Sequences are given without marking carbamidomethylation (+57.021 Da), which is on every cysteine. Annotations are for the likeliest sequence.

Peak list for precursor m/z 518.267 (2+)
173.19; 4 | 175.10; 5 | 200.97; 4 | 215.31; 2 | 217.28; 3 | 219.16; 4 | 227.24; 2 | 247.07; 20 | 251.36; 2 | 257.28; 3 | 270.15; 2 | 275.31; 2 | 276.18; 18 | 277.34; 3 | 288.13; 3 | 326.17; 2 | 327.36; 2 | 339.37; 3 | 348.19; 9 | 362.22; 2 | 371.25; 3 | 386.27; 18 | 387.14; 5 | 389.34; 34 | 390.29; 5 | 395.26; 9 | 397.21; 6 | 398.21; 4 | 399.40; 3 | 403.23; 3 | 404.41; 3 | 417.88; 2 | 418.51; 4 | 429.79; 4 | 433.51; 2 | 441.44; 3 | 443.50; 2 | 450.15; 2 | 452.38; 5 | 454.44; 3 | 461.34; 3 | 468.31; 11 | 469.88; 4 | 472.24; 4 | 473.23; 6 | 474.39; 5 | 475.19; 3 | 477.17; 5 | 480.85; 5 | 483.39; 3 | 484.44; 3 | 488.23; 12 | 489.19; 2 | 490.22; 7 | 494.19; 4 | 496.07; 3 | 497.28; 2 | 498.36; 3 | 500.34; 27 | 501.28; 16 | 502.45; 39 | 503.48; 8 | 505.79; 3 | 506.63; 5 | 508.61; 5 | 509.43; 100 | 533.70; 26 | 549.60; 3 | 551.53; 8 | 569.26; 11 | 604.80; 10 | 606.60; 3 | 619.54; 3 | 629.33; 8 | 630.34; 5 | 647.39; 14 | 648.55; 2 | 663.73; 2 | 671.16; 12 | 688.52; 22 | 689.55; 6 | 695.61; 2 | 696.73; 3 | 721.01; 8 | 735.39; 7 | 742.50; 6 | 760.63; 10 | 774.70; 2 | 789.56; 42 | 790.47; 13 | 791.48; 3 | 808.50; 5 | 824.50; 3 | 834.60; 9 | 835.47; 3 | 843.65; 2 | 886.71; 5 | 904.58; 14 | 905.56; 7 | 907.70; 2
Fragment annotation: 219.16 (a2), 247.07 (b2), 276.18 (y2), 348.19 (b3), 386.27 (y6-18^2+), 389.34 (y3), 390.29 (y3 isotope), 395.26 (y6^2+), 502.45 (y4), 503.48 (y4 isotope), 509.43 (precursor-18^2+), 629.33 (b5-18), 647.39 (b5), 648.55 (b5 isotope), 688.52 (y5), 689.55 (y5 isotope), 742.50 (b6-18), 789.56 (y6), 790.47 (y6 isotope), 904.58 (y7), 905.56 (y7 isotope)
Top hit: MDTWLLTR, probability 0.99
Modified residues: none | Cleavages seen: 6 of 7 | From protein: Metal-dependent carboxypeptidase (MXAN_5988, Q1CZQ0) | Taxon: Myxococcus xanthus | Peptide ends: one end was not made by the enzyme

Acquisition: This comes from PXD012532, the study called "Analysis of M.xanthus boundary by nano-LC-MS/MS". The biological material was derived from Myxococcus xanthus DK 1622. Conditions of this sample: strain: DK1622; material: colony cells from interaction zone; medium: CTT agar (1.5%); pairing: wild type with wild type (non-boundary); genotype: wild type. Digestion protease: trypsin. Run on LTQ Orbitrap Velos, fragmented with CID. Fragment tolerance: 0.5 m/z.